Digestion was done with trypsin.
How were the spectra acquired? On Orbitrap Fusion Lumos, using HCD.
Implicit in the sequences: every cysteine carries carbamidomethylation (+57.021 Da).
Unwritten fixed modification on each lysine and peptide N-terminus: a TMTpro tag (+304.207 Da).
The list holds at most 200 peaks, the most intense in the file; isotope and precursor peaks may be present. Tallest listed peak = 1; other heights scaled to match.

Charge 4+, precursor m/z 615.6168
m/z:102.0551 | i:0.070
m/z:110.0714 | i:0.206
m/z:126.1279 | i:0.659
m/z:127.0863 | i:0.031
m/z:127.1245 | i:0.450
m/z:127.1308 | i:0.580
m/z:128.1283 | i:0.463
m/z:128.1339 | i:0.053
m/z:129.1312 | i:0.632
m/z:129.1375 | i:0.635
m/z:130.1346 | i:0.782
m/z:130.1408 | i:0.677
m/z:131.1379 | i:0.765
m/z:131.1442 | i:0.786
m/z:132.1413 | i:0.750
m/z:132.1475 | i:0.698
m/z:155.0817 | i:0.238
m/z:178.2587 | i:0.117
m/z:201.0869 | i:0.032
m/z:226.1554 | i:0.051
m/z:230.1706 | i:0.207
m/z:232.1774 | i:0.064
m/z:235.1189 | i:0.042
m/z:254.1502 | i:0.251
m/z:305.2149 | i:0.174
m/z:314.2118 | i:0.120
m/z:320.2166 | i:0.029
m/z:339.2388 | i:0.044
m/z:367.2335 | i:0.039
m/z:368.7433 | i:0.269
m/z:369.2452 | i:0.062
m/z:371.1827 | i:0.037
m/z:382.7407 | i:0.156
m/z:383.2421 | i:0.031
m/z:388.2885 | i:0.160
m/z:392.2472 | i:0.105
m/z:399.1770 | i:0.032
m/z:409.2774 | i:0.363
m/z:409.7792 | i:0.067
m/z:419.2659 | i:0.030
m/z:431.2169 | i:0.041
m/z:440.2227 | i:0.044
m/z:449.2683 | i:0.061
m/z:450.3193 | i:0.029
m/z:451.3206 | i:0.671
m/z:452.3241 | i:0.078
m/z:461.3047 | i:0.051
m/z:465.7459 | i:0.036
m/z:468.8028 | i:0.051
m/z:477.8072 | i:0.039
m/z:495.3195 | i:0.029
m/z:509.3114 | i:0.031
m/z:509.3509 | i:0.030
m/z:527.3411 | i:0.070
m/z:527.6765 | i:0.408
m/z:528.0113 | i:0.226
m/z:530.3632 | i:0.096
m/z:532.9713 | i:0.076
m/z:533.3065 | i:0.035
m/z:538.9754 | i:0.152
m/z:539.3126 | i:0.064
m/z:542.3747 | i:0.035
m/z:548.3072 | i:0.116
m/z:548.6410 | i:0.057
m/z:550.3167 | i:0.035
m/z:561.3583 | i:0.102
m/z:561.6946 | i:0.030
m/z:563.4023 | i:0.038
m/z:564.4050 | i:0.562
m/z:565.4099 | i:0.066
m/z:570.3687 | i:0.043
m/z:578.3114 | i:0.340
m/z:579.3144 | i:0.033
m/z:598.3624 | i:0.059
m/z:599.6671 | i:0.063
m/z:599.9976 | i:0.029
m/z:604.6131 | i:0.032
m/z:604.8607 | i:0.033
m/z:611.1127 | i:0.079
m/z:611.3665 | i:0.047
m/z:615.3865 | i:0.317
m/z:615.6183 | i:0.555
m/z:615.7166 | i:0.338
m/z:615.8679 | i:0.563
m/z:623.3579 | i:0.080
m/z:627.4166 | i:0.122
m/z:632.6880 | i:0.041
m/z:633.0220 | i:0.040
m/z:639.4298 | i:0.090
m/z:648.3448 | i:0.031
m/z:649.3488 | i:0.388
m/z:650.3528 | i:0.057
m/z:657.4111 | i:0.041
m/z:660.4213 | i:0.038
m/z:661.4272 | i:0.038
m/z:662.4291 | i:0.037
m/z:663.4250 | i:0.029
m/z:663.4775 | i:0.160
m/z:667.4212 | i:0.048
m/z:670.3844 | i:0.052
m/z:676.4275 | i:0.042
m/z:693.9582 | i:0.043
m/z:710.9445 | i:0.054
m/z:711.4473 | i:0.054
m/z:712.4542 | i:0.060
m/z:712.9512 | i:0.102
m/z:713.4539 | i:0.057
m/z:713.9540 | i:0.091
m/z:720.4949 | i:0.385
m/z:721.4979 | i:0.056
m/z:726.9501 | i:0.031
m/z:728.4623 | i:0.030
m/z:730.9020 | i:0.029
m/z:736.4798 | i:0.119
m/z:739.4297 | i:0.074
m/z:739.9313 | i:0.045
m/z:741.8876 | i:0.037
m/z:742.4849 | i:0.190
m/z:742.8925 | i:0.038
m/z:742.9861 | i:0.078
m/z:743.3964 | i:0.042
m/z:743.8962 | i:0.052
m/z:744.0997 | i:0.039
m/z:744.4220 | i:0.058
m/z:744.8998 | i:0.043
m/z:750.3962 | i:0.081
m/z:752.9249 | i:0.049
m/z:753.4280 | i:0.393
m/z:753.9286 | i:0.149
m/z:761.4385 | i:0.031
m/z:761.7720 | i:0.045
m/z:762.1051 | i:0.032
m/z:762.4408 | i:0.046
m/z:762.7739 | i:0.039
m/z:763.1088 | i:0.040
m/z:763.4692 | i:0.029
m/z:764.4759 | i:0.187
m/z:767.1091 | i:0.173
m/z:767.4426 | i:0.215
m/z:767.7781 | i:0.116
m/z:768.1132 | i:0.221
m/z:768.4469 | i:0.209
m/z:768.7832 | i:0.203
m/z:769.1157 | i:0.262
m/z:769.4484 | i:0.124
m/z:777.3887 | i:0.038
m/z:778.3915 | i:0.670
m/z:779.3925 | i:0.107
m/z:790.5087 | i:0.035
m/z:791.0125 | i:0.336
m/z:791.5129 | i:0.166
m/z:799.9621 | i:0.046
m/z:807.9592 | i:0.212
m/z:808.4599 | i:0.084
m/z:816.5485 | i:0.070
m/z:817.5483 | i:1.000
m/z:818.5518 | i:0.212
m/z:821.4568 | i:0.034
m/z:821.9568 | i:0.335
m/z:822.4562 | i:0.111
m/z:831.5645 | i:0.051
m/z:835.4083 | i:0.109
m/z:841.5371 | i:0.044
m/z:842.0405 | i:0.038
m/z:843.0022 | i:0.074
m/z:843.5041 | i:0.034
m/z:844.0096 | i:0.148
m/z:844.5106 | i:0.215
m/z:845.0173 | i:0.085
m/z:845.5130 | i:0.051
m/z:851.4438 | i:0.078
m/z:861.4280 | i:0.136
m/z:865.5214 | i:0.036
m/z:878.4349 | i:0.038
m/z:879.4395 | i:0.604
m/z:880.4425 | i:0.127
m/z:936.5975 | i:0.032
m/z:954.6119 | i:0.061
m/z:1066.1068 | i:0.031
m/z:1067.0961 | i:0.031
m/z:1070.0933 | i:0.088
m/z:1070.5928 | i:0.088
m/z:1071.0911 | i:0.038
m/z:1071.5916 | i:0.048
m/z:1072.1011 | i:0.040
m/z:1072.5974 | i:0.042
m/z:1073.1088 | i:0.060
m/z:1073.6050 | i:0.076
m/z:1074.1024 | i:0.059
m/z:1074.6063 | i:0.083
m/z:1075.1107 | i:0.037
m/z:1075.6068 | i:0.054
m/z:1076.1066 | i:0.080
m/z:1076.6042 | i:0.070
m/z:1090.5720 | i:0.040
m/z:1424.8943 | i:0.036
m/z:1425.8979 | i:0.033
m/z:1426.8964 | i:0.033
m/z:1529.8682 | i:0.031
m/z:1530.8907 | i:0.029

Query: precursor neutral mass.
M = (m/z − 1.00728) × 4 = 2458.438 Da.

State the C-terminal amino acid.
Residue: lysine (K).

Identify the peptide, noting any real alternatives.
1. SGEAETPPKHPGVLK 0.99

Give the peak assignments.
451.3206 [y(1)] | 564.4050 [y(2)] | 663.4775 [y(3)] | 720.4949 [y(4)] | 817.5483 [y(5)] | 409.2774 [y(5)++] | 954.6119 [y(6)] | 477.8072 [y(6)++] | 693.9582 [y(7)++] | 742.4849 [y(8)++] | 791.0125 [y(9)++] | 527.6765 [y(9)+++] | 841.5371 [y(10)++] | 561.3583 [y(10)+++] | 392.2472 [b(1)] | 449.2683 [b(2)] | 578.3114 [b(3)] | 649.3488 [b(4)] | 778.3915 [b(5)] | 879.4395 [b(6)] | 753.4280 [b(9)++] | 821.9568 [b(10)++] | 548.3072 [b(10)+++] | 599.6671 [b(12)+++] | 632.6880 [b(13)+++] | 670.3844 [b(14)+++] | 861.4280 [b(6)-H2O] | 744.4220 [b(9)-H2O++] | 550.3167 [a(3)] | 750.3962 [a(5)] | 851.4438 [a(6)] | 611.1127 [parent-H2O++++] | 611.3665 [parent-NH3++++] | 615.6183 [parent++++] | 127.0863 [int PG-CO] | 155.0817 [int PG] | 201.0869 [int EA] | 235.1189 [int HP] | 254.1502 [int PGV] | 367.2335 [int PGVL] | 530.3632 [int PK] | 542.3747 [int KH-CO] | 570.3687 [int KH] | 627.4166 [int PPK] | 667.4212 [int PKH] | 728.4623 [int TPPK] | 764.4759 [int PPKH] | 102.0551 [Imm-E] | 110.0714 [Imm-H] | 305.2149 [intact tag] | 126.1279 [tag reporter] | 127.1245 [tag reporter] | 127.1308 [tag reporter] | 128.1283 [tag reporter] | 128.1339 [tag reporter] | 129.1312 [tag reporter] | 129.1375 [tag reporter] | 130.1346 [tag reporter] | 130.1408 [tag reporter] | 131.1379 [tag reporter] | 131.1442 [tag reporter] | 132.1413 [tag reporter] | 132.1475 [tag reporter] | 409.7792 [y(5)++ iso1] | 452.3241 [y(1) iso1] | 528.0113 [y(9)+++ iso1] | 548.6410 [b(10)+++ iso1] | 561.6946 [y(10)+++ iso1] | 565.4099 [y(2) iso1] | 579.3144 [b(3) iso1] | 599.9976 [b(12)+++ iso1] | 615.8679 [parent++++ iso1] | 633.0220 [b(13)+++ iso1] | 650.3528 [b(4) iso1] | 721.4979 [y(4) iso1] | 742.9861 [y(8)++ iso1] | 753.9286 [b(9)++ iso1] | 779.3925 [b(5) iso1] | 791.5129 [y(9)++ iso1] | 818.5518 [y(5) iso1] | 822.4562 [b(10)++ iso1] | 842.0405 [y(10)++ iso1] | 880.4425 [b(6) iso1]